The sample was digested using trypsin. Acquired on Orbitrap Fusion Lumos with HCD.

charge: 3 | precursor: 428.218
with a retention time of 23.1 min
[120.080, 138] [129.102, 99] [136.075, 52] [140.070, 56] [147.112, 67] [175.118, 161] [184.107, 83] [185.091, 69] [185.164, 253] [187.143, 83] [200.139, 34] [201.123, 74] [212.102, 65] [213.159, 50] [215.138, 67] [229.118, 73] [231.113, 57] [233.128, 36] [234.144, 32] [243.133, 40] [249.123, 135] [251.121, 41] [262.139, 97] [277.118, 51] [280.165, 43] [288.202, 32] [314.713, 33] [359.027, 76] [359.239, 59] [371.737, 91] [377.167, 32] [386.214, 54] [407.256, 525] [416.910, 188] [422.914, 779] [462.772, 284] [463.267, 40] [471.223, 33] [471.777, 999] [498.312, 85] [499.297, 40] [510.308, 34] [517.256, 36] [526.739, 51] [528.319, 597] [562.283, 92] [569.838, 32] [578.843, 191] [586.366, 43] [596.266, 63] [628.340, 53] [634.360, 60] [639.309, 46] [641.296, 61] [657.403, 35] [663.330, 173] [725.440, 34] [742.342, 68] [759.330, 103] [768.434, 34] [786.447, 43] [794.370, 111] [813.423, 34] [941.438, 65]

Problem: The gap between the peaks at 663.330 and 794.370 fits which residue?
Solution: For a gap of 131.040, the match is methionine (M), with residue mass 131.040.

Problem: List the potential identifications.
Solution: LVEFMTGKDDK (confidence 99%)

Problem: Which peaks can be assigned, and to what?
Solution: a2 (185.164) | y6 (663.330) | imm(F) (120.080) | y7 (794.370) | y1-H2O (129.102) | y2 (262.139) | y5 (562.283) | y1 (147.112) | y8 (941.438) | y9-H2O++ (526.739) | b2 (213.159) | y8++ (471.223) | y3 (377.167)